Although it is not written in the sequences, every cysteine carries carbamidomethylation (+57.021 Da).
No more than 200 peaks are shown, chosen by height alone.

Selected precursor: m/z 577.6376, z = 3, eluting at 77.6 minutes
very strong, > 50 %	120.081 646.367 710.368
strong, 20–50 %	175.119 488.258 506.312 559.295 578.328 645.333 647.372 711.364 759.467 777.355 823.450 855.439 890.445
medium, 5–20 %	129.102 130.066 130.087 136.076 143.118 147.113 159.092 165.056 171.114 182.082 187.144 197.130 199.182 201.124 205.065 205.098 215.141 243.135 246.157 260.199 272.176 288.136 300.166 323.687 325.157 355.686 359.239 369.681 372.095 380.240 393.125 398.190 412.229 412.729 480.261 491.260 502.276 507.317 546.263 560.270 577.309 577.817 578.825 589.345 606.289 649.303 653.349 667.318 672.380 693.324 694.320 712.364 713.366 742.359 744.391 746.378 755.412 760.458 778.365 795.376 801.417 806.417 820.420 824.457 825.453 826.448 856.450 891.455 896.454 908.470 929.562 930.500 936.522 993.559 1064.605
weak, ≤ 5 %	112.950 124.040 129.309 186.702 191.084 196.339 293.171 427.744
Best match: FGTITM(ox)AGLLGM(ox)FLAR
Confidence in the match: 99%
Formula: C78H127N19O21S2
Precursor neutral mass: 1729.891 Da
Stretches of unproven order: F1-G2, T3-M6
Interpreted peaks: 175.12 = y1, 246.16 = y2, 359.24 = y3, 506.31 = y4, 653.35 = y5, 710.37 = y6, 355.69 = y6 2+, 823.45 = y7, 412.23 = y7 2+, 936.52 = y8, 993.56 = y9, 1064.61 = y10, 205.10 = b2, 667.32 = b6, 795.38 = b8, 908.47 = b9, 589.35 = y5-CH4SO, 646.37 = y6-CH4SO, 323.69 = y6-CH4SO 2+, 806.42 = y7-NH3, 929.56 = y9-CH4SO, 755.41 = y14-NH3 2+, 288.14 = b3-H2O, 502.28 = b5-H2O, 649.30 = b6-H2O, 777.36 = b8-H2O, 890.45 = b9-H2O, 143.12 = GL-CO internal, 171.11 = GL internal, 187.14 = TI-CO internal, 197.13 = TI-H2O internal, 205.07 = GM(ox) internal, 215.14 = TI internal, 120.08 = imm F, 412.73 = y7 2+ 13C, 507.32 = y4 13C, 647.37 = y6-CH4SO 13C, 778.37 = b8-H2O 13C, 824.46 = y7 13C, 825.45 = y7 13C2, 891.46 = b9-H2O 13C

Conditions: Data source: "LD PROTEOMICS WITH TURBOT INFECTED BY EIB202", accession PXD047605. The analysed material came from Scophthalmus maximus. Sample conditions: material: liver lipid droplets; time: 48 hours post-injection; treatment: PBS injection (control). The digestion used trypsin. Fragmentation: HCD; instrument: Q Exactive HF.